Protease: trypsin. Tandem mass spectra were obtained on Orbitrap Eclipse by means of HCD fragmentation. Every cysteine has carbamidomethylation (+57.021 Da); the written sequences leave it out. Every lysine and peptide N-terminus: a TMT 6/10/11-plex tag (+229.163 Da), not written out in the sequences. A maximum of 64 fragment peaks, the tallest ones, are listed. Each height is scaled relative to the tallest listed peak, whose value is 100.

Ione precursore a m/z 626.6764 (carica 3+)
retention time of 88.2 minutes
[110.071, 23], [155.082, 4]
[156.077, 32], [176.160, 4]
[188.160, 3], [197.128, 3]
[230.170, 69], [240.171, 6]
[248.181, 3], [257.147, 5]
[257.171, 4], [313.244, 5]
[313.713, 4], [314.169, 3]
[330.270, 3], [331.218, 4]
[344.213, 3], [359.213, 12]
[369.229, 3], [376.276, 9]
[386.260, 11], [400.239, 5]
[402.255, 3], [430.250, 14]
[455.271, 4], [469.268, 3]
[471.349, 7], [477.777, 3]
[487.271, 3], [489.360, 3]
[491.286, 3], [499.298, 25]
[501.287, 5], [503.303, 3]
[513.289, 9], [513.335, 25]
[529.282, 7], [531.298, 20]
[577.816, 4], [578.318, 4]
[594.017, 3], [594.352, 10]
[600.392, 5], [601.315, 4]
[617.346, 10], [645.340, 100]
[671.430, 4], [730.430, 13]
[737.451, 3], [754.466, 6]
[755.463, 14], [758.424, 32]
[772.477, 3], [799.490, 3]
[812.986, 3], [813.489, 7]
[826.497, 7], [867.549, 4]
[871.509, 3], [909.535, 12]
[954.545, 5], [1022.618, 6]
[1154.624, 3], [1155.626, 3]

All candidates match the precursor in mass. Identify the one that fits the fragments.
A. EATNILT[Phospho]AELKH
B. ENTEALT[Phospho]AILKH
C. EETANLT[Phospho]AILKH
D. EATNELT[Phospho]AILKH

Candidate A. Matched fragment ions of the b and y series: 13 for A, 5 for B, 5 for C and 9 for D.

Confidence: near certain, 99%
Fragment matches: imm. H 110.071 | y1 156.077 | tag ion 230.170 | y2++ 257.171 | y3++ 313.713 | internal AEL 314.169 | a1 331.218 | b1 359.213 | y4-H2O++ 369.229 | a2 402.255 | b2 430.250 | y6-H3PO4++ 455.271 | internal LK 471.349 | a3 503.303 | b3-H2O 513.289 | y2 513.335 | b3 531.298 | parent-H3PO4+++ 594.017 | internal ELK 600.392 | y8++ 617.346 | b4 645.340 | internal AELK 671.430 | a5 730.430 | y4-H2O 737.451 | y4 755.463 | b5 758.424 | b11-H3PO4++ 812.986 | y5 826.497 | b6 871.509 | y6-H3PO4 909.535 | b7-H3PO4 954.545 | y7-H3PO4 1022.618 | b9-H3PO4 1154.624 | b9-H3PO4 isotope 1155.626